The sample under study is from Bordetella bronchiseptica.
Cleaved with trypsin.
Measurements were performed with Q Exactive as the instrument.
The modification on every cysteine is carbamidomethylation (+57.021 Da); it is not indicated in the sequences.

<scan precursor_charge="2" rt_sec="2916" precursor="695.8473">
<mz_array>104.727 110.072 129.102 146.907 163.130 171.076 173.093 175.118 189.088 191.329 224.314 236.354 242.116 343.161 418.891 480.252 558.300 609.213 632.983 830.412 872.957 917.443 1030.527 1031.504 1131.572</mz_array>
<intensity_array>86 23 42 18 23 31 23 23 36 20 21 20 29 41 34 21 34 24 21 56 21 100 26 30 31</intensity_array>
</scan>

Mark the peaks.
m/z 175.118: y1 +R
m/z 558.300: y5
m/z 830.412: y8 +GQS
m/z 917.443: y9 +S
m/z 1030.527: y10 +L
m/z 1131.572: y11 +T
m/z 189.088: b2 +ST
m/z 171.076: b2-H2O
m/z 242.116: b3-H2O
m/z 343.161: b4-H2O
m/z 173.093: internal TA

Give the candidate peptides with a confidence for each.
STATLSGQSPSAQR, near certain